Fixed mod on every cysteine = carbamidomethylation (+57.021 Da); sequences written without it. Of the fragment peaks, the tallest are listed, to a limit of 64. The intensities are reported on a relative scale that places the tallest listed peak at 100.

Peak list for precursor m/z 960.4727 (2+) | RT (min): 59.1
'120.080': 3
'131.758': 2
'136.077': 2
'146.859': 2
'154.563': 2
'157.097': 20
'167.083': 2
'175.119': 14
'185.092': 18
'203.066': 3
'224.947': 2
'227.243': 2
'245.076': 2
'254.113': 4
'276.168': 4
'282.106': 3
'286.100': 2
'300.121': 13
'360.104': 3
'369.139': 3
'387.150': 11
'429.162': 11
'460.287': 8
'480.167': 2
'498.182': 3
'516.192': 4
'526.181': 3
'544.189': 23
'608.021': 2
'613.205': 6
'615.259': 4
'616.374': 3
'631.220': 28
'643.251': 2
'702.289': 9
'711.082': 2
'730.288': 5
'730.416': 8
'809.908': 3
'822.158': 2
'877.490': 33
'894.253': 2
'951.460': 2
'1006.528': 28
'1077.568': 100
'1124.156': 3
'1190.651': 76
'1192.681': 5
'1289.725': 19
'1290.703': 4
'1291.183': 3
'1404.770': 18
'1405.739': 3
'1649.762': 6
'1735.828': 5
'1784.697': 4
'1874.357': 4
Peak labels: [(175.12, "y1"), (276.17, "y2"), (460.29, "y4"), (616.37, "y6"), (730.42, "y7"), (877.49, "y8"), (1006.53, "y9"), (1077.57, "y10"), (1190.65, "y11"), (1289.73, "y12"), (1735.83, "y16"), (185.09, "b2"), (387.15, "b4"), (516.19, "b5"), (631.22, "b6"), (730.29, "b7"), (167.08, "b2-H2O"), (254.11, "b3-H2O"), (369.14, "b4-H2O"), (498.18, "b5-H2O"), (613.21, "b6-H2O"), (157.10, "a2"), (702.29, "a7"), (951.46, "precursor-H2O^2"), (203.07, "internal SD"), (245.08, "internal DE"), (282.11, "internal PSD-H2O"), (300.12, "internal PSD"), (360.10, "internal DED"), (429.16, "internal PSDE"), (544.19, "internal PSDED"), (120.08, "Imm-F")]
Proposed peptide: SPSDEDVIAEFNGVAITR
Chance of being right: 99%
Mods: none; Formula: C82H130N22O31; Theoretical neutral mass: 1918.9272 Da; Explained intensity: 85%; Backbone bonds with an ion: 13 of 17; Precursor neutral mass: 1918.931 Da; Residues the ladder does not order: S1-P2, S3-D4, G13-V14, A15-I16

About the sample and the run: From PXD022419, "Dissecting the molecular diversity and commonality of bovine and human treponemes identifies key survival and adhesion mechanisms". The sample: organism: Treponema pedis; material: cell pellet. Proteins were subjected to digestion with trypsin. Which instrument? Q Exactive.